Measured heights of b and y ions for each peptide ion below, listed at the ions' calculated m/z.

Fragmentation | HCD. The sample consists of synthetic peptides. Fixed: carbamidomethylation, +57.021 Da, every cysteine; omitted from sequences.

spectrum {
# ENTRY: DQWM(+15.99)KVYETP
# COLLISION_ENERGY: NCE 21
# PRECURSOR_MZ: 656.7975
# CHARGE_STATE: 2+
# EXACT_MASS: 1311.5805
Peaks
116.071 | 100 <y1>
217.118 | 56 <y2>
244.093 | 26 <b2>
346.161 | 7 <y3>
430.172 | 5 <b3>
484.221 | 5 <b7²⁺>
509.224 | 8 <y4>
535.255 | 12 <y8²⁺>
548.742 | 29 <b8²⁺>
577.208 | 6 <b4>
599.266 | 97 <b9²⁺>
705.302 | 5 <b5>
736.388 | 4 <y6>
804.371 | 22 <b6>
883.423 | 6 <y7>
967.434 | 17 <b7>
1069.502 | 13 <y8>
1096.477 | 45 <b8>
1197.525 | 65 <b9>
}

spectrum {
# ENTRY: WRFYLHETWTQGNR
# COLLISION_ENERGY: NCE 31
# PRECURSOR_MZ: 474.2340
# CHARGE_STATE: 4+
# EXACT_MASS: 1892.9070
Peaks
173.595 | 1 <y3²⁺>
175.119 | 16 <y1>
237.625 | 1 <y4²⁺>
288.148 | 1 <y5²⁺>
289.162 | 4 <y2>
327.163 | 1 <b4²⁺>
343.188 | 2 <b2>
346.183 | 82 <y3>
440.549 | 1 <b9³⁺>
452.235 | 25 <b6²⁺>
474.242 | 100 <y4>
490.256 | 2 <b3>
496.233 | 2 <y8²⁺>
516.756 | 40 <b7²⁺>
567.280 | 41 <b8²⁺>
575.290 | 7 <y5>
621.305 | 1 <y10²⁺>
653.319 | 8 <b4>
660.320 | 6 <b9²⁺>
702.836 | 4 <y11²⁺>
710.844 | 3 <b10²⁺>
766.404 | 20 <b5>
903.462 | 8 <b6>
1032.505 | 3 <b7>
1133.553 | 2 <b8>
}

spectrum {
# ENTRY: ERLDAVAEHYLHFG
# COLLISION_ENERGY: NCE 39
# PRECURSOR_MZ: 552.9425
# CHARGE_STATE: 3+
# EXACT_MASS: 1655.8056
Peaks
223.108 | 42 <y2>
286.151 | 6 <b2>
360.167 | 34 <y3>
378.206 | 2 <b7²⁺>
387.190 | 9 <y6²⁺>
399.235 | 3 <b3>
442.727 | 3 <b8²⁺>
473.251 | 7 <y4>
511.257 | 100 <b9²⁺>
514.262 | 63 <b4>
585.299 | 65 <b5>
592.788 | 32 <b10²⁺>
636.314 | 9 <y5>
649.330 | 10 <b11²⁺>
684.367 | 37 <b6>
717.860 | 2 <b12²⁺>
755.405 | 30 <b7>
773.373 | 6 <y6>
884.447 | 74 <b8>
1021.506 | 14 <b9>
1184.569 | 5 <b10>
1297.654 | 7 <b11>
}

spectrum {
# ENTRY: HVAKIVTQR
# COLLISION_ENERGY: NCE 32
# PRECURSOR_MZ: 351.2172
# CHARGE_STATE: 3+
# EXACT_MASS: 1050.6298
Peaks
175.119 | 80 <y1>
237.135 | 60 <b2>
275.179 | 8 <b5²⁺>
303.178 | 16 <y2>
308.172 | 16 <b3>
404.225 | 100 <y3>
436.267 | 21 <b4>
503.294 | 89 <y4>
616.378 | 18 <y5>
744.473 | 6 <y6>
}